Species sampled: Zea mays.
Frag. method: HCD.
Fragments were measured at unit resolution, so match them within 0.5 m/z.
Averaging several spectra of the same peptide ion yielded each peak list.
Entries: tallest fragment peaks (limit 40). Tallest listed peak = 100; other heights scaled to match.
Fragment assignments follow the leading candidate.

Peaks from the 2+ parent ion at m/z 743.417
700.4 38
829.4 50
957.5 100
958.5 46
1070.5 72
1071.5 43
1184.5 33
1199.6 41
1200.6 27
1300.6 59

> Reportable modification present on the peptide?
The answer is no.

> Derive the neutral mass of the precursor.
Applying (m/z − 1.00728) × 2 yields 1484.819 Da.

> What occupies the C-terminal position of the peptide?
R (arginine).

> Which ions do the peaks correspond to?
700.4 is y6; 829.4 is y7; 957.5 is y8; 1070.5 is y9; 1199.6 is y10; 1300.6 is y11; 958.5 is y8 isotope; 1071.5 is y9 isotope; 1200.6 is y10 isotope

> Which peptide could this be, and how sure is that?
GKTEIQETLLTPR (prob. 99%)

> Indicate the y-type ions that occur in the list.
y6, y7, y8, y9, y10 and y11.